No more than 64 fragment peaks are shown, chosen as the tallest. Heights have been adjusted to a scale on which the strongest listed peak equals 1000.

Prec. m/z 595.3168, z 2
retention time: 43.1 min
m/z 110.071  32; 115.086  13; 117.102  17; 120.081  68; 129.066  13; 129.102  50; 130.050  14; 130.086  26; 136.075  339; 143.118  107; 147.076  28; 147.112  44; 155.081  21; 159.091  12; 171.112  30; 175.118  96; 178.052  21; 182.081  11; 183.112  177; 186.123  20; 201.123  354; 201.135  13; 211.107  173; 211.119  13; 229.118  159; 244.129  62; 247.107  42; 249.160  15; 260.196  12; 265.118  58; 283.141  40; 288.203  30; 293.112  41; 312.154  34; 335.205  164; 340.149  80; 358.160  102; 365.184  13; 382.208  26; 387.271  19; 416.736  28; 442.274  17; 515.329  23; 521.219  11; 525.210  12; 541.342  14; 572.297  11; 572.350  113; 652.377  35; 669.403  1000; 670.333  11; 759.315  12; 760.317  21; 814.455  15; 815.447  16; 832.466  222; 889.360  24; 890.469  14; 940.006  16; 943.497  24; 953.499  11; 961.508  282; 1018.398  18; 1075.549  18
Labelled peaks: 669.40 -> y6 | 201.12 -> a2 | 136.08 -> immonium Y | 961.51 -> y8 | 832.47 -> y7 | 211.11 -> b2-H2O | 335.21 -> y6(2+) | 229.12 -> b2 | 572.35 -> y5 | 358.16 -> b3 | 175.12 -> y1 | 340.15 -> b3-H2O | 265.12 -> int. EY-CO | 293.11 -> int. EY | 283.14 -> int. PGQ | 652.38 -> y6-NH3 | 288.20 -> y2 | 416.74 -> y7(2+) | 382.21 -> int. PGQV | 943.50 -> y8-H2O | 515.33 -> y4 | 155.08 -> int. PG | 387.27 -> y3 | 521.22 -> b4
Ranking:
- EVEYPGQVLR [secure]
Molecular formula: C53H84N14O17 | Mass error: +4.3 ppm | Observed mass: 1188.619 Da

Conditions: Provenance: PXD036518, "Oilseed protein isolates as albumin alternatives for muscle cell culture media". Alkaline extraction (pH 12.5), acid precipitation (pH 4.5), resolubilization at pH 7.2, 3 kDa ultrafiltration; DTT/IAA, S-trap trypsin digestion; nanoLC C18 100-min gradient, Orbitrap Exploris 480 DDA. Sample details: organism: Brassica napus; material: rapeseed protein isolate; extract: alkaline extraction, acid precipitation, soluble at pH 7.2, ultrafiltration 3 kDa. enzyme=trypsin. Instrument: Orbitrap Exploris 480, HCD.